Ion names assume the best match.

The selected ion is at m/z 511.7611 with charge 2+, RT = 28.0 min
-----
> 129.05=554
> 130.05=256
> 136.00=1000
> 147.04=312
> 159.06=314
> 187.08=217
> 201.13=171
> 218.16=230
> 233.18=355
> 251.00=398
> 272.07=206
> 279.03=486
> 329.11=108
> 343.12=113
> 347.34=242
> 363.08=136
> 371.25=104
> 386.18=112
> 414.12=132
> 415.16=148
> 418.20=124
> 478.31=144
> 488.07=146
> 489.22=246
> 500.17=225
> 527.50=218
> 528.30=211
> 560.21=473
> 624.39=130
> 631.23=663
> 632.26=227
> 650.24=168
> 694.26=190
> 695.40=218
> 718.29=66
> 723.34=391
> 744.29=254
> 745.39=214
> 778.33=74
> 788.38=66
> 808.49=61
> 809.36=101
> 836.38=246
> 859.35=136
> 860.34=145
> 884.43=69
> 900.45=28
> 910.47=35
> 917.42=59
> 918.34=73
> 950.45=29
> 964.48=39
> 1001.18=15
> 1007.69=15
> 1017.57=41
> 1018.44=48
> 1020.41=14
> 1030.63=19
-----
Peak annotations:
| m/z | ion |
|---|---|
| 147.04 | y1 |
| 218.16 | y2 |
| 418.20 | y4 |
| 489.22 | y5 |
| 560.21 | y6 |
| 631.23 | y7 |
| 744.29 | y8 |
| 859.35 | y9 |
| 279.03 | b2 |
| 129.05 | y1-H2O |
| 329.11 | y3-H2O |
| 788.38 | b8-NH3 |
| 251.00 | a2 |
| 632.26 | y7 13C |
Potential peptides:
- YDIAAAAEAK | near certain
Calculated mass: 1021.5080 Da | Mass error: -0.4 ppm | Matched intensity: 38% | Cleavages seen: 8 of 9 | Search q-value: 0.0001 | From protein: Replication factor C subunit 1 (rfc1.L, A0A974DXM6) | Position in protein: 481-490 | Protein's organism: Xenopus laevis | Precursor neutral mass: 1021.508 Da

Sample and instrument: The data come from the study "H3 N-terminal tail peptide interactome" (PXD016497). This one is from Xenopus laevis. The study asks why the histone variant H3.3, and in particular its serine 31, is required for Xenopus gastrulation. Biotinylated H3.3 N-terminal tail peptides (wild type, S31A, phospho-mimic S31D) were used as baits in pull-downs from interphase or mitotic Xenopus egg extracts to identify proteins attracted or repelled by the S31 change. The sample: material: egg extract; extract: biotinylated H3.3 N-terminal tail peptide pull-down, streptavidin beads. The protease here was trypsin. Spectra were acquired by HCD fragmentation; the instrument was Orbitrap Fusion. The fragment scans are low resolution (about ±0.5 m/z).